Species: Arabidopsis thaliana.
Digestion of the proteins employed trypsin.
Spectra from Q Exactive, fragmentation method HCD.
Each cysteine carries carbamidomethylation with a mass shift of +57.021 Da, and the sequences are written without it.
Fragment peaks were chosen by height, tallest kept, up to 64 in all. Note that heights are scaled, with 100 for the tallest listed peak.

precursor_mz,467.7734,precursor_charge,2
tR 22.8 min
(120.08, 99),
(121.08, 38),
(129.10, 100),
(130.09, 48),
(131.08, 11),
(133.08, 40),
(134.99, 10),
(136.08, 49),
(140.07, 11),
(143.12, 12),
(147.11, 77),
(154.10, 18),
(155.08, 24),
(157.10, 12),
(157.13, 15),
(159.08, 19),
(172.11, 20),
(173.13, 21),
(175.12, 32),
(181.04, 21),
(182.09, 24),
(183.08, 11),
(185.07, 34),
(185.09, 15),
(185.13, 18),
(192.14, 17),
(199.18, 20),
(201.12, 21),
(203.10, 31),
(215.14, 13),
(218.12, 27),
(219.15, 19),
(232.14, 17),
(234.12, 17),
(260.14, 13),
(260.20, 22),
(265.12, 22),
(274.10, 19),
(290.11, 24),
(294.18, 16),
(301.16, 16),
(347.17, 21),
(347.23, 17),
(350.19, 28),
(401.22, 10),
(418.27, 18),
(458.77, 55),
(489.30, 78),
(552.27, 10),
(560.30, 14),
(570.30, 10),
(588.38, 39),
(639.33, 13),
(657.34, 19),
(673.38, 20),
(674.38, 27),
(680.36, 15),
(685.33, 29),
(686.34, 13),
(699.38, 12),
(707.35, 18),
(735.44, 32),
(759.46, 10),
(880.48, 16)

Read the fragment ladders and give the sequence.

A precursor at m/z 467.7734 with charge 2+ means a neutral mass of 933.532 Da.

y series read C-terminus first; origin at water plus a proton (19.018):
y1 147.11: +128.09 = K
y2 260.20: +113.09 = L/I
y3 347.23: +87.03 = S
y4 418.27: +71.04 = A
y5 489.30: +71.03 = A
y6 588.38: +99.08 = V
y7 735.44: +147.06 = F
Step from the final y ion to the whole peptide (MH+): 199.10 = a gap that could be A + Q

These singly charged ions give only part of the sequence: {199.10}FVAASLK. Each L may be isoleucine.

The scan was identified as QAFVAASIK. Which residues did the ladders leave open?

Gap 199.10 -> QA (199.096)
Total: 933.528 Da calculated, 933.532 Da from the precursor.

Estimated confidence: 99%
Fragment assignments: y1 147.11 | y2 260.20 | y3 347.23 | y4 418.27 | y5 489.30 | y6 588.38 | y7 735.44 | b3 347.17 | y1-H2O 129.10 | y1-NH3 130.09 | y4-NH3²⁺ 201.12 | b2-H2O 182.09 | b2-NH3 183.08 | b6-H2O 570.30 | b7-H2O 657.34 | a2 172.11 | prec-H2O²⁺ 458.77 | imm F 120.08